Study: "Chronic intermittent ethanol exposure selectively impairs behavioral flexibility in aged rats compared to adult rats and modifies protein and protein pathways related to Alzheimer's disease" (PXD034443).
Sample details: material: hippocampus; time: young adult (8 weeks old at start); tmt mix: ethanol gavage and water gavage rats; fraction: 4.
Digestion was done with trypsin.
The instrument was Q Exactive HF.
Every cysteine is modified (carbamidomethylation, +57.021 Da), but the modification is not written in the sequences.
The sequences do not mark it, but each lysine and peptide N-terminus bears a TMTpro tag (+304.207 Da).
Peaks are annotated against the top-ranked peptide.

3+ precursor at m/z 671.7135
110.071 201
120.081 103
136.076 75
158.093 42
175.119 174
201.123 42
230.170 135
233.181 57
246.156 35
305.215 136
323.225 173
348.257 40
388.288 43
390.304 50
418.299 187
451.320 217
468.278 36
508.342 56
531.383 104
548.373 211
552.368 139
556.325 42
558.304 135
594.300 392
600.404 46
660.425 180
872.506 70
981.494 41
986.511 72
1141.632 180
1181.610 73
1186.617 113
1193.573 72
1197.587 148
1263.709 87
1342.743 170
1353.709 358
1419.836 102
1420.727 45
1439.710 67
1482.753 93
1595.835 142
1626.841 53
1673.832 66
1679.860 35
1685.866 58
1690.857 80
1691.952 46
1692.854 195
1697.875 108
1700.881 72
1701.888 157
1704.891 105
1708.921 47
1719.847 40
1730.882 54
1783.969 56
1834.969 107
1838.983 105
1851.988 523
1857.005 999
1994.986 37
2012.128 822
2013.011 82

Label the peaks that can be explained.
120.081 → F immonium
158.093 → y1-NH3+
175.119 → y1+
305.215 → cleaved tag
390.304 → a1+
418.299 → b1+
531.383 → b2+
594.300 → y5+
660.425 → b3+
872.506 → b5+
1141.632 → y7+
1353.709 → y9+
1419.836 → b7+
1482.753 → y10+
1595.835 → y11+
1691.952 → b10+

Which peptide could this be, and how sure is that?
LLEPDKDTGNFR
Confidence: 0.99

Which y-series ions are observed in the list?
y1, y5, y7, y9, y10 and y11.